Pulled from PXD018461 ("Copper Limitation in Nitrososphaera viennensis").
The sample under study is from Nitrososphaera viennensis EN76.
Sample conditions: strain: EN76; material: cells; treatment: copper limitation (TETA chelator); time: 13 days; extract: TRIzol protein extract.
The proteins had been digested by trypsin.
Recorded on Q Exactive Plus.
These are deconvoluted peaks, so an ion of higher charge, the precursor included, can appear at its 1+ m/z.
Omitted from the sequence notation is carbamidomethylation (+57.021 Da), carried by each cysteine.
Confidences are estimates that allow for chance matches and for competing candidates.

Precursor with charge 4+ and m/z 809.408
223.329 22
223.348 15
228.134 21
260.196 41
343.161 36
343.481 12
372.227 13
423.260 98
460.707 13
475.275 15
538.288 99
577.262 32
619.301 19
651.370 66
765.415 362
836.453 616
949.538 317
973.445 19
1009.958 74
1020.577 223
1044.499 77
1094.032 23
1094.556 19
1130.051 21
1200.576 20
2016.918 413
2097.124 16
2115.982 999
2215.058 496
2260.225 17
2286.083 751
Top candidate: TLDDALRNDESEEVRDSAVVALANLDYIK (0.90)
PTMs: none
Elemental formula: C137H224N38O52
Matched intensity: 92%
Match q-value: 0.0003
Protein's organism: Nitrososphaera viennensis
Labelled peaks:
228.134 → int NL
260.196 → y2
343.161 → int NLD
423.260 → y3
475.275 → y8++
538.288 → y4
651.370 → y5
765.415 → y6
836.453 → y7
949.538 → y8
973.445 → b17++
1020.577 → y9
2016.918 → b18
2115.982 → b19
2215.058 → b20
2286.083 → b21